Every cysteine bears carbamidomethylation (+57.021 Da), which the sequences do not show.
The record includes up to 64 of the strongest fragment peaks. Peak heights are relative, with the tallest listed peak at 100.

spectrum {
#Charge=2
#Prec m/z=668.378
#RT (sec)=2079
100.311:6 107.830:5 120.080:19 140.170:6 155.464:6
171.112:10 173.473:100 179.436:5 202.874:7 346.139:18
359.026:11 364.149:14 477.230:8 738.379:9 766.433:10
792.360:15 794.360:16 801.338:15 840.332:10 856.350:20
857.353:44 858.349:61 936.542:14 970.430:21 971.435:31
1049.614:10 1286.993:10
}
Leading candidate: TAGGIGINIHNIR - fairly confident, 90%
Explained intensity: 7%
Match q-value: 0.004
Protein match: Ribonucleoside-diphosphate reductase (cdc22, B6K7F6)
Organism: Schizosaccharomyces japonicus
Measured neutral mass: 1334.741 Da
Residues whose order the peaks leave open: T1-G4, G6-I7, N8-R13
Matched peaks:
ion	m/z
y8	936.542
y6	766.433
y9	1049.614

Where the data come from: The biological material was derived from Schizosaccharomyces japonicus. The study asks which proteins stably or transiently associate with the nuclear poly(A)-binding protein Pab2 in fission yeast Schizosaccharomyces japonicus, as part of work on Pab2's role in centromeric heterochromatin. Biotinylated proteins from a strain expressing Pab2-TurboID were compared with those from the untagged parental strain. Conditions of this sample: material: vegetative cells; genotype: Pab2-TurboID fusion; treatment: bait: Pab2-TurboID proximity labeling; extract: streptavidin enrichment of biotinylated proteins. Digestion was done with trypsin. For these measurements the instrument was Orbitrap Fusion and fragmentation was done by HCD.